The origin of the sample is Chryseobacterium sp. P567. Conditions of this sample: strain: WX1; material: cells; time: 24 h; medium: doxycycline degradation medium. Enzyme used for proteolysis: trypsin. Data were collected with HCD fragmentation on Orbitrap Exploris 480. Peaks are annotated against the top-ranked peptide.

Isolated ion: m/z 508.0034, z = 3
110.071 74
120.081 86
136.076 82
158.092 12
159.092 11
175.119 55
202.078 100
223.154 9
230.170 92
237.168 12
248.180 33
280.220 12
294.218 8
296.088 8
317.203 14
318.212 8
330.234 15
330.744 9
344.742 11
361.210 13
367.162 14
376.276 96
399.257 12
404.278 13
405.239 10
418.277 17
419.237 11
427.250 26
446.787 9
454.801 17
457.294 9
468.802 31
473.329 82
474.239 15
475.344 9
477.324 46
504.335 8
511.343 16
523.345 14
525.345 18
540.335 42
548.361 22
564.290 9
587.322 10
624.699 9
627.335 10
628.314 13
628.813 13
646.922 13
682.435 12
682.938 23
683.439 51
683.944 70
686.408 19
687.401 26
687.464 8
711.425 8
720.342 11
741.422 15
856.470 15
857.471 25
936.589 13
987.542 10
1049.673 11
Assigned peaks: imm F = 120.081, intact tag = 230.170, y2^2 = 237.168, b1^2 = 294.218, b2^2 = 344.742, y1 = 376.276, b3^2 = 418.277, b4^2 = 468.802, y2 = 473.329, b5^2 = 525.345, y4 = 687.464, b4 = 936.589, b5 = 1049.673
First choice: (+229.16)-K(+229.16)TFTLPK(+229.16)
Probability: 0.98
Monoisotopic mass: 1520.9899 Da; Precursor mass error: -1.0 ppm; Intensity explained: 30%; Measured neutral mass: 1520.988 Da